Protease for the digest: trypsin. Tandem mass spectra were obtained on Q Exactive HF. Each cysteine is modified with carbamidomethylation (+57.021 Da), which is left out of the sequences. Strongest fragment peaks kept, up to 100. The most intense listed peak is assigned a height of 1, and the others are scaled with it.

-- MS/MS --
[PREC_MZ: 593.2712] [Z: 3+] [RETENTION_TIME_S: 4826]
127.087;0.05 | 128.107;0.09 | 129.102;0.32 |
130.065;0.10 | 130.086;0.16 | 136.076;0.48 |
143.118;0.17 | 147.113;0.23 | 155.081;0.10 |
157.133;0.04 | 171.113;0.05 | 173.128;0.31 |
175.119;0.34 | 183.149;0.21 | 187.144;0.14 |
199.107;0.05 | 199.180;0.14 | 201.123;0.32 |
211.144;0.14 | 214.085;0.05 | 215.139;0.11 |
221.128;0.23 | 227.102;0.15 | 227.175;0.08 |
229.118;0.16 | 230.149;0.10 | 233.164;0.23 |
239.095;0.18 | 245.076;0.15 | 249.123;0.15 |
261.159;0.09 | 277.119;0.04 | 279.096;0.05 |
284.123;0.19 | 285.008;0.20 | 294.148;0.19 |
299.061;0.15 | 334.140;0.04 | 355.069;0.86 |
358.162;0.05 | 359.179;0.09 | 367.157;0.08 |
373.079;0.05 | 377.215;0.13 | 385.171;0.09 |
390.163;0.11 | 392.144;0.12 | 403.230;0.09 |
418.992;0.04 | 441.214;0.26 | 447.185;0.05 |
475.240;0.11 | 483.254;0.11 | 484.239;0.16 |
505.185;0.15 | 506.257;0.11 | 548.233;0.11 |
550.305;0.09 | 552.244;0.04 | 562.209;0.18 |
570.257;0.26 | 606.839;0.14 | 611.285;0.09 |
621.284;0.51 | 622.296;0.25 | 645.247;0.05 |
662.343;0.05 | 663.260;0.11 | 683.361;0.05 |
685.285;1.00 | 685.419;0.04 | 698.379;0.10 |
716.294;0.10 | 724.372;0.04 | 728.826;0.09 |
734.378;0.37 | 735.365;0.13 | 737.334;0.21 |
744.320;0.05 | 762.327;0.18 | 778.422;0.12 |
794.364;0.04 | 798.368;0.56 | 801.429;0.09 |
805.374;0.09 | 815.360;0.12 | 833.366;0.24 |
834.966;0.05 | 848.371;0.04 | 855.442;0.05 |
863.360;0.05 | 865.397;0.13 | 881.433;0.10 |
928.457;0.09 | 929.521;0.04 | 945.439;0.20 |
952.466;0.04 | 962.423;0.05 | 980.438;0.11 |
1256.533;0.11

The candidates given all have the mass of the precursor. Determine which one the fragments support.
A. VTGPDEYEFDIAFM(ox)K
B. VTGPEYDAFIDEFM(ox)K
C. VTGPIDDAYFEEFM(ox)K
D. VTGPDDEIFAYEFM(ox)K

Candidate B.

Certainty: 0.99
Explained peaks:
y1	147.113
y2	294.148
y3	441.214
y4	570.257
y5	685.285
y6	798.368
y7	945.439
b2	201.123
b5	484.239
b7	762.327
b8	833.366
b9	980.438
y1-H2O	129.102
y1-NH3	130.086
y2-NH3	277.119
y3-CH4SO	377.215
y4-CH4SO	506.257
y4-H2O	552.244
y5-CH4SO	621.284
y5-H2O++	334.140
y7-CH4SO	881.433
b7-H2O	744.320
b8-H2O	815.360
b9-H2O	962.423
a2	173.128
a3	230.149
a8	805.374
internal GPE	284.123
internal IDE	358.162
internal TGPE	385.171
internal PEY	390.163
internal DEF	392.144
internal GPEY	447.185
imm Y	136.076